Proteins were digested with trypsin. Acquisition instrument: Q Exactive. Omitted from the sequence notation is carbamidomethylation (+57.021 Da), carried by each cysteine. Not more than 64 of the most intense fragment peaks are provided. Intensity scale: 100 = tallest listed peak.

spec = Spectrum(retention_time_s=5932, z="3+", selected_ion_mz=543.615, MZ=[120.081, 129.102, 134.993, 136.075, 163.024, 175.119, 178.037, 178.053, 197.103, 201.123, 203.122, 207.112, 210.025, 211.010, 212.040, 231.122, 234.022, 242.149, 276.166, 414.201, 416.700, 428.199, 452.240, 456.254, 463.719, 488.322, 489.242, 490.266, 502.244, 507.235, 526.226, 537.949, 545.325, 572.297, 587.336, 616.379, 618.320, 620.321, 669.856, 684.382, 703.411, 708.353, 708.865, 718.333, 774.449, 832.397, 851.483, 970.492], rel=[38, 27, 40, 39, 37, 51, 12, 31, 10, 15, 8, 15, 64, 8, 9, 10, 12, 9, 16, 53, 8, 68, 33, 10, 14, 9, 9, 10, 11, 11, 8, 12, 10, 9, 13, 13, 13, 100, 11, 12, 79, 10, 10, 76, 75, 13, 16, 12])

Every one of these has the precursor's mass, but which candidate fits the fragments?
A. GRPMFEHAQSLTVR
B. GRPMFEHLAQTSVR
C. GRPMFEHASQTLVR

C fits best.

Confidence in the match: high
Annotation: 120.081 immonium F | 175.119 y1 | 197.103 b2-NH3 | 428.199 b7(2+) | 456.254 y8(2+) | 463.719 b8(2+) | 488.322 y4 | 507.235 b9(2+) | 616.379 y5 | 703.411 y6 | 708.353 y12(2+) | 718.333 b6 | 774.449 y7